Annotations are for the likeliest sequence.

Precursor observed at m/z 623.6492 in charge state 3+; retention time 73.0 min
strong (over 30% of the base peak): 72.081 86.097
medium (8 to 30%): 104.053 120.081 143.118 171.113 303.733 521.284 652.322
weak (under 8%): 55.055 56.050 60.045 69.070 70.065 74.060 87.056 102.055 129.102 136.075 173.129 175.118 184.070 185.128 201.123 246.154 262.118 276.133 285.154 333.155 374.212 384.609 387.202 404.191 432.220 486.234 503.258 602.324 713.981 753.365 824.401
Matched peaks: {"86.097": "immonium L/I", "72.081": "immonium V", "120.081": "immonium F", "521.284": "y4", "171.113": "b2", "143.118": "a2", "104.053": "immonium M", "652.322": "y5", "60.045": "immonium S", "74.060": "immonium T", "175.118": "y1", "753.365": "y6", "824.401": "y7", "503.258": "b5", "262.118": "internal FN", "333.155": "internal AFN", "404.191": "y7-NH3^2+", "87.056": "immonium N", "486.234": "b5-NH3", "432.220": "b4", "285.154": "internal NAV", "102.055": "immonium E", "246.154": "y2", "276.133": "internal FQ", "374.212": "y3", "173.129": "internal SI-CO", "185.128": "internal IA", "602.324": "b6", "201.123": "internal SI"}
Best hit: VAFNAVENSIATMFQAR
Match confidence: confident, 99%
Calculated mass: 1867.9251 Da | Error: +0.4 ppm | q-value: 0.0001 | From protein: 2-dehydropantoate 2-reductase (FTRO_0070590, A0A3F3H0X3) | Position in protein: 190-206 | Species: Fructobacillus tropaeoli

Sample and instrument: The sample under study is from Fructobacillus tropaeoli. Conditions of this sample: strain: CRL 2034; material: cell-free extract; medium: MRSf; time: 24 h growth; extract: size-exclusion chromatography selenium peak fraction, trypsin digest. Proteins were proteolysed with trypsin. Spectra from Q Exactive HF, fragmentation method HCD.